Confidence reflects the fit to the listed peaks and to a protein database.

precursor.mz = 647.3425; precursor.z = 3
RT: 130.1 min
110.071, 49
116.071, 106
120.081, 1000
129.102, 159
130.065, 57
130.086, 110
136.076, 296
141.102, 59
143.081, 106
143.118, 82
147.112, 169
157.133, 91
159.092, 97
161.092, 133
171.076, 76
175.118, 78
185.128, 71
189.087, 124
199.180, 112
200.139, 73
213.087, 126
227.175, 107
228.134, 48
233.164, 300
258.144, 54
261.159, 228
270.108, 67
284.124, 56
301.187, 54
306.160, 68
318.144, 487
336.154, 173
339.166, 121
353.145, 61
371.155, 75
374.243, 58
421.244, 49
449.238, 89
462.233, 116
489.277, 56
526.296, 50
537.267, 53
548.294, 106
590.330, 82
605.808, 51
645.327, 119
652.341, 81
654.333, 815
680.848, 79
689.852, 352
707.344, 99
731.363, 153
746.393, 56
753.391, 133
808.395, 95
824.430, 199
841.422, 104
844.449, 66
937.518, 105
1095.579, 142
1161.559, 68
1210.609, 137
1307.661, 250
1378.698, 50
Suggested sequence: STFLIAPDGTLAYKWEK (confidence 99%)
Mods: none
Elemental formula: C92H138N20O26
Precursor mass error: -1.8 ppm
Matched intensity: 80%
Neutral mass: 1939.006 Da
Residues the ladder does not order: S1-T2, G9-T10, W15-E16
Ions assigned:
* 120.08 = imm(F)
* 129.10 = y1-H2O
* 130.09 = y1-NH3
* 136.08 = imm(Y)
* 147.11 = y1
* 157.13 = internal-IA-CO
* 159.09 = imm(W)
* 161.09 = a2
* 171.08 = b2-H2O
* 185.13 = internal-IA
* 189.09 = b2
* 199.18 = internal-LI-CO
* 213.09 = internal-PD
* 227.18 = internal-LI
* 233.16 = internal-FL-CO
* 258.14 = y2-H2O
* 261.16 = internal-FL
* 270.11 = internal-PDG
* 284.12 = internal-APD
* 318.14 = b3-H2O
* 336.15 = b3
* 371.16 = internal-PDGT
* 374.24 = internal-FLI
* 421.24 = a4
* 449.24 = b4
* 462.23 = y3
* 548.29 = y9²⁺
* 590.33 = y4
* 605.81 = y10²⁺
* 645.33 = y11-H2O²⁺
* 654.33 = y11²⁺
* 680.85 = y12-H2O²⁺
* 689.85 = y12²⁺
* 746.39 = y13²⁺
* 753.39 = y5
* 824.43 = y6
* 937.52 = y7
* 1095.58 = y9
* 1210.61 = y10
* 1307.66 = y11
* 1378.70 = y12

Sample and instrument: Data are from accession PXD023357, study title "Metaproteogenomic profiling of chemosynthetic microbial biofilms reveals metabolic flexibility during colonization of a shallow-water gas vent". The sample: organism: microbial mat metagenome (Epsilon- and Gammaproteobacteria); material: filamentous microbial biofilm; setting: shallow-water marine gas vent, about 3 m depth; extract: total protein, Laemmli buffer and urea, in-gel trypsin digest; method: label-free nanoLC-MS/MS, C18, Q Exactive HF, data-dependent acquisition. The digesting enzyme was trypsin.